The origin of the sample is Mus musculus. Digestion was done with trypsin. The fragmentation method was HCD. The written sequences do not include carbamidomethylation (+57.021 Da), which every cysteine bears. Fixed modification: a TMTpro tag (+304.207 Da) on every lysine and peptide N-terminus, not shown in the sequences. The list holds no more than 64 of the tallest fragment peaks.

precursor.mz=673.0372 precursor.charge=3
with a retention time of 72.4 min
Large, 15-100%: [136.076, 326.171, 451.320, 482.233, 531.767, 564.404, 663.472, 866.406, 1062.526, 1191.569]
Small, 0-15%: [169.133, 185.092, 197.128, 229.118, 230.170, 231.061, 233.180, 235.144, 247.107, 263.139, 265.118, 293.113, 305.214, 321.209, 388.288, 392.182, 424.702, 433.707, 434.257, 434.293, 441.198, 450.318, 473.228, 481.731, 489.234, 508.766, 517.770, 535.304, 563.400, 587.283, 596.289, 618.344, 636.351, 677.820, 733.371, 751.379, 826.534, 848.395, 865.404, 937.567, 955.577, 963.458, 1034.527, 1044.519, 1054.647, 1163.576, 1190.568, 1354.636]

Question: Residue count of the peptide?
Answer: It contains 12 residues.

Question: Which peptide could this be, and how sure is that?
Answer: ETTDDPVEYVLK, very high, 99%

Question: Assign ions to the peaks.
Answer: 136.076 -> imm(Y), 169.133 -> PV-CO internal, 197.128 -> PV internal, 229.118 -> VE internal, 231.061 -> DD internal, 235.144 -> YV-CO internal, 263.139 -> YV internal, 265.118 -> EY-CO internal, 293.113 -> EY internal, 305.214 -> whole tag, 326.171 -> PVE internal, 392.182 -> VEY internal, 434.257 -> b1, 434.293 -> y1-NH3, 441.198 -> DPVE internal, 451.320 -> y1, 489.234 -> PVEY internal, 535.304 -> b2, 564.404 -> y2, 618.344 -> b3-H2O, 636.351 -> b3, 663.472 -> y3, 733.371 -> b4-H2O, 751.379 -> b4, 826.534 -> y4, 848.395 -> b5-H2O, 866.406 -> b5, 937.567 -> y5-H2O, 955.577 -> y5, 963.458 -> b6, 1034.527 -> a7, 1044.519 -> b7-H2O, 1054.647 -> y6, 1062.526 -> b7, 1163.576 -> a8, 1191.569 -> b8, 1354.636 -> b9

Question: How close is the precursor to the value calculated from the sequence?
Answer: Taking 673.0377 as the calculated m/z, the error equals -0.7 ppm.

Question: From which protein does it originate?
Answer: Hydroxylysine kinase (Hykk, Q5U5V2), residues 57 to 68.